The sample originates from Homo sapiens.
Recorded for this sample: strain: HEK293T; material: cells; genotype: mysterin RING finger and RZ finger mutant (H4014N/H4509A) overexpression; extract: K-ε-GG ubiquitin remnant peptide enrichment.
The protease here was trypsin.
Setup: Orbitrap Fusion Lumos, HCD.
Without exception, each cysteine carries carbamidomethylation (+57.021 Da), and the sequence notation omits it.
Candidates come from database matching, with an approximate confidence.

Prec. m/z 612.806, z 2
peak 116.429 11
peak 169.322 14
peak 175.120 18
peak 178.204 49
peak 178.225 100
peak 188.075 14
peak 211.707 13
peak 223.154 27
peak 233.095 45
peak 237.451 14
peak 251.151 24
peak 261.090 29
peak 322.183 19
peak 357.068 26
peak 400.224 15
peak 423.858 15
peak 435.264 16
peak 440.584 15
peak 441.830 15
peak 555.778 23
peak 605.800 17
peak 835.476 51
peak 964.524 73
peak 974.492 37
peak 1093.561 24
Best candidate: MEESK(gg)ALFR
Estimated confidence: 99%
Mods: a diglycine remnant of ubiquitin on K5 | Backbone bonds with an ion: 6 of 8 | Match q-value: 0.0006 | Measured neutral mass: 1223.597 Da | Residues whose order the peaks leave open: S4-A6
Peaks accounted for: {"175.120": "y1", "322.183": "y2", "435.264": "y3", "835.476": "y6", "964.524": "y7", "1093.561": "y8", "261.090": "b2", "233.095": "a2"}